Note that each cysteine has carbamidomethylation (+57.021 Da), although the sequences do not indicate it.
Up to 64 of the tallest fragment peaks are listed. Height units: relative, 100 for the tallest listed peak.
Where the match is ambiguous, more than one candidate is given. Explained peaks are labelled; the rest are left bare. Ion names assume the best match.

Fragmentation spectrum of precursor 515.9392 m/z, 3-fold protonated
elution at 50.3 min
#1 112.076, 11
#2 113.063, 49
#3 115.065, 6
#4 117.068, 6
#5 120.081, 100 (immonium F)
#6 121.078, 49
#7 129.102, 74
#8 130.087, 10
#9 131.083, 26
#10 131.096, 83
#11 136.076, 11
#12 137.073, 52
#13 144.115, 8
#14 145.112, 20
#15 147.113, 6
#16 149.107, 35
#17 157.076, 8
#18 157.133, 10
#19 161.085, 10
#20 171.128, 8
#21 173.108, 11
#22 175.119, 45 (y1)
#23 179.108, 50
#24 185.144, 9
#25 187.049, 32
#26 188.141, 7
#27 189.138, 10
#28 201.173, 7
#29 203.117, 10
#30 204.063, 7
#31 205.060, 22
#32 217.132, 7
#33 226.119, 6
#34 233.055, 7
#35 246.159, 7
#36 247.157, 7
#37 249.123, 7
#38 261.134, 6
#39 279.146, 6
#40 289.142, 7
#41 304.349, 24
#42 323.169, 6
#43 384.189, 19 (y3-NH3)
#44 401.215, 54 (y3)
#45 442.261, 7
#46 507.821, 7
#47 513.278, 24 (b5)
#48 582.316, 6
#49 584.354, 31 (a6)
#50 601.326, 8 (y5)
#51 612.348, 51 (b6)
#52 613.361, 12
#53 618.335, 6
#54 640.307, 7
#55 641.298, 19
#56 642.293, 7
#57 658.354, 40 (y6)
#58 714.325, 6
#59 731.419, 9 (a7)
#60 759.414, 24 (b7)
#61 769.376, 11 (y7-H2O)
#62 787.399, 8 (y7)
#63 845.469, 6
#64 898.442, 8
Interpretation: ARDLGVFEGTVPER
Match probability: 0.99
PTMs: none; Calculated monoisotopic mass: 1544.7947 Da; Matched intensity: 34%; Protein: AGAP003340-PA (5667483, A7UTC3); Residues: 46-59; Taxon: Anopheles gambiae; Measured neutral mass: 1544.796 Da

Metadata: This one is from Anopheles gambiae str. PEST. Recorded for this sample: material: female atrium (lower reproductive tract); treatment: mated to unlabelled male; time: 24 hours post-mating; extract: pellet (insoluble fraction). Digested with trypsin. Run on Q Exactive HF, fragmented with HCD.